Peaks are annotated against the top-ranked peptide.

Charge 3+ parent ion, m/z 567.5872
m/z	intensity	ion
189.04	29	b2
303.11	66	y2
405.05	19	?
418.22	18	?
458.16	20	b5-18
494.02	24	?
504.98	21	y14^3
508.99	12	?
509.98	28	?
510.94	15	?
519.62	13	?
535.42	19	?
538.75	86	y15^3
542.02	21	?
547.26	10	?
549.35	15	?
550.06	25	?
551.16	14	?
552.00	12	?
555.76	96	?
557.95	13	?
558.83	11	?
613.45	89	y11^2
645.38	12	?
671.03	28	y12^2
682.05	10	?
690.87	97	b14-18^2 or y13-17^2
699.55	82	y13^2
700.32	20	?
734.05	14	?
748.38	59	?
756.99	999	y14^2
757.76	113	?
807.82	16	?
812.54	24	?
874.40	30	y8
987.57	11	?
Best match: STN[Deamidated]GDTHLGGDNLDQR (fairly confident, 95%)
Formula: C66H105N23O30
Monoisotopic mass: 1699.7398 Da
Precursor error: +0.0 ppm
Intensity explained: 71%
Bonds covered: 7 of 15
Observed mass: 1699.740 Da

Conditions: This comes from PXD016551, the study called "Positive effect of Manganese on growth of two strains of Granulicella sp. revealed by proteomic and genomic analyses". The sample originates from Granulicella sp. The sample: strain: 5B5; genome: CP046444; material: cells (cytosolic protein extract); time: day 4 of growth; medium: PSYL5 medium. Proteins were digested with trypsin. Precursors were fragmented using CID; instrument: LTQ Orbitrap Velos. The fragment scans are low resolution (about ±0.5 m/z).